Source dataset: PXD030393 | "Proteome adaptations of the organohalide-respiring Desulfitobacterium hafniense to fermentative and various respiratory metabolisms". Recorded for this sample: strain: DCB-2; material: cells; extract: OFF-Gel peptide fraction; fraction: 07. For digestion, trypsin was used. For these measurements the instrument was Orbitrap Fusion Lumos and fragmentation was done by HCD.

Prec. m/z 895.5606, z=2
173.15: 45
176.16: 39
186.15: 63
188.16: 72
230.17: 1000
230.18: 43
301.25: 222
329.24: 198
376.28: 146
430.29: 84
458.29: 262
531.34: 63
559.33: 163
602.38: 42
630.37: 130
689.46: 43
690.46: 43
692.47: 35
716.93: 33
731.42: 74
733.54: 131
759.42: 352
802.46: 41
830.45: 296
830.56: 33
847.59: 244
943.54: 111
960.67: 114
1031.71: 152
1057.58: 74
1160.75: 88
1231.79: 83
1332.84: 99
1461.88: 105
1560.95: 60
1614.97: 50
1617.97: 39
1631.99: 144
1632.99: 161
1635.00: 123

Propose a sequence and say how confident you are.
(tmt)-VETAEAINK(tmt)K(tmt), probability 0.99

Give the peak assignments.
230.17 -> tag ion, 301.25 -> a1, 329.24 -> b1, 376.28 -> y1, 430.29 -> a2, 458.29 -> b2, 531.34 -> a3, 559.33 -> b3, 602.38 -> a4, 630.37 -> b4, 731.42 -> a5, 733.54 -> y2, 759.42 -> b5, 802.46 -> a6, 830.45 -> b6, 830.56 -> y3-NH3, 847.59 -> y3, 943.54 -> b7, 960.67 -> y4, 1031.71 -> y5, 1057.58 -> b8, 1160.75 -> y6, 1231.79 -> y7, 1332.84 -> y8, 1461.88 -> y9

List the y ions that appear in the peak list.
y1, y2, y3, y4, y5, y6, y7, y8 and y9.

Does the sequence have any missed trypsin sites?
Count: 1. Location: after K9.

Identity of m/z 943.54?
The ion b7 gives the peak at m/z 943.54; it corresponds to the first 7 residues (VETAEAI), charge 1+.

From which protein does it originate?
Putative cell wall binding repeat 2-containing protein (Dhaf_4483, B8FWI6), residues 139 to 148.